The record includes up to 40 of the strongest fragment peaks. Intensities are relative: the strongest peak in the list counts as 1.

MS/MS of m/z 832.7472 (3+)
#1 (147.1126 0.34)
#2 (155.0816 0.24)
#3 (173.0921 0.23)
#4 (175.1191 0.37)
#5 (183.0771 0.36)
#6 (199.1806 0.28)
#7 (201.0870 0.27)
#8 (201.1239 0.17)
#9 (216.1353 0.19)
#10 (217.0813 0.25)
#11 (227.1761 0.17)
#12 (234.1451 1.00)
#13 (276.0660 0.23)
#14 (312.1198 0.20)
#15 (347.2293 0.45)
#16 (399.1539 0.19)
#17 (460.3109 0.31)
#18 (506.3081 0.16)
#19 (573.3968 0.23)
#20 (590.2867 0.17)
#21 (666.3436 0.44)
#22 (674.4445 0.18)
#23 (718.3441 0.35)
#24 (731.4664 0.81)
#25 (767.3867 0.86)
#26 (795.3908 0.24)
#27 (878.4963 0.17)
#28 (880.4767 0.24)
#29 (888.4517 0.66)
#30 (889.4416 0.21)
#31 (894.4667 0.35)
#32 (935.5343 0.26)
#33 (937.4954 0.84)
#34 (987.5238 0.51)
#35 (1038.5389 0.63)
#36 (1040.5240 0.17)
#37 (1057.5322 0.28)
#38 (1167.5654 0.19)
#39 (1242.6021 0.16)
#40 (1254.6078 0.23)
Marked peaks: y1 at 175.1191, y4 at 506.3081, y5 at 666.3436, y6 at 767.3867, y7 at 880.4767, y8 at 937.4954, y9 at 1038.5389, y10 at 1167.5654, y11 at 1254.6078, b7 at 795.3908, b8 at 894.4667, b9 at 1057.5322, b11 at 1242.6021
Candidate: TGLSIH[+57.0215]EVYGQSETGITC[+57.0215]AIFR [possible]; [+57.0215]-TGLSIHEVYGQSETGITC[+57.0215]AIFR [unlikely]; TGLSIHE[+57.0215]VYGQSETGITC[+57.0215]AIFR [unlikely]
Neutral mass: 2495.220 Da

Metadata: Taxonomy: Rattus norvegicus. Conditions of this sample: strain: Sprague-Dawley; material: liver; treatment: disulfiram; dose: 100 mg/kg body weight; medium: standard diet; time: 12 weeks. Protease: trypsin. Acquisition details: instrument Q Exactive, fragmentation HCD.